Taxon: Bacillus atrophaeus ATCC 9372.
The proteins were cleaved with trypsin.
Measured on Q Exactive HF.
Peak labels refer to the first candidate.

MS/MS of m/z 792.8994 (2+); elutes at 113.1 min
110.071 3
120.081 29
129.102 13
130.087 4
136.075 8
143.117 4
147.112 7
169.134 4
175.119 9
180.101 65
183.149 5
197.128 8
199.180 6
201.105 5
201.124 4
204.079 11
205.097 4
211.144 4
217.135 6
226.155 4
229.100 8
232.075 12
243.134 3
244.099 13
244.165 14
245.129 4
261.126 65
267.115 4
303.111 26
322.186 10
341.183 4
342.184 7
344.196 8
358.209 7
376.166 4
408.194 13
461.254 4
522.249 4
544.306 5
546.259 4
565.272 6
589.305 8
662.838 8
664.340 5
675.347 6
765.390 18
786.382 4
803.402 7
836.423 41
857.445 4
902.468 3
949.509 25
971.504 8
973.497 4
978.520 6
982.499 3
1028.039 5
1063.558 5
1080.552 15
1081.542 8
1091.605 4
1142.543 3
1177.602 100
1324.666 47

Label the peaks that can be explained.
[(175.119, "y1 +R"), (322.186, "y2 +F"), (565.272, "y4 +NE"), (664.340, "y5 +V"), (765.390, "y6 +T"), (836.423, "y7 +A"), (949.509, "y8 +I"), (1080.552, "y9 +M"), (1177.602, "y10 +P"), (589.305, "y10(2+)"), (1324.666, "y11 +F"), (662.838, "y11(2+)"), (261.126, "b2 +IM[Oxidation]"), (408.194, "b3 +F"), (197.128, "b2-64"), (344.196, "b3-64"), (201.105, "int. PM-28"), (201.124, "int. TV"), (217.135, "int. FP-28"), (229.100, "int. PM"), (245.129, "int. FP"), (342.184, "int. PMI"), (376.166, "int. FPM"), (120.081, "immonium F")]

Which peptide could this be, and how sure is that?
IM[Oxidation]FPMIATVNEFR, probability 0.99